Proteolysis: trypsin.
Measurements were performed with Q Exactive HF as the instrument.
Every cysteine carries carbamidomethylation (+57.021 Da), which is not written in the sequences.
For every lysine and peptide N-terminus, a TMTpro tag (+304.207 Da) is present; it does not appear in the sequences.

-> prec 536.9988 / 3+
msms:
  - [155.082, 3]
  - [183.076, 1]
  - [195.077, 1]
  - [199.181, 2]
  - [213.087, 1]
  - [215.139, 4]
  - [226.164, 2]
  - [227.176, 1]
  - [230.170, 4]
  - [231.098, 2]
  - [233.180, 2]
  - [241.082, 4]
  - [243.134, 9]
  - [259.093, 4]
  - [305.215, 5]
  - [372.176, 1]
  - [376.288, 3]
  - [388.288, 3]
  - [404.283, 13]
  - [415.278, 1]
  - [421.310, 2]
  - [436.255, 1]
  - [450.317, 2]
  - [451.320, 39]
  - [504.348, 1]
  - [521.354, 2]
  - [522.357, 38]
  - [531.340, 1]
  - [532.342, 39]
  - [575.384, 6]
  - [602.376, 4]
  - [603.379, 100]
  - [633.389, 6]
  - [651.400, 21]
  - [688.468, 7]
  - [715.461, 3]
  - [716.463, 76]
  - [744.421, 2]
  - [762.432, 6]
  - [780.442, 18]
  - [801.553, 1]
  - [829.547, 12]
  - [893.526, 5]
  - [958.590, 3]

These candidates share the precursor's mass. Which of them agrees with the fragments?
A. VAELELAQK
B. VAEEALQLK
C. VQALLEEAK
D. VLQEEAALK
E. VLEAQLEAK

VQALLEEAK, option C. Number of matched b and y ions: 3 for A, 3 for B, 12 for C, 3 for D and 6 for E.

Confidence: 0.99
Fragment matches: {"603.379": "b3", "716.463": "b4", "532.342": "b2", "451.320": "y1", "522.357": "y2", "651.400": "y3", "780.442": "y4", "404.283": "b1", "829.547": "b5", "243.134": "internal LE", "688.468": "a4", "762.432": "y4-H2O", "575.384": "a3", "633.389": "y3-H2O", "893.526": "y5", "305.215": "cleaved tag", "259.093": "internal EE", "241.082": "internal EE-H2O", "215.139": "internal LE-CO", "958.590": "b6", "376.288": "a1", "231.098": "internal EE-CO", "226.164": "y1²⁺", "199.181": "internal LL-CO", "227.176": "internal LL", "372.176": "internal LEE", "504.348": "a2", "801.553": "a5"}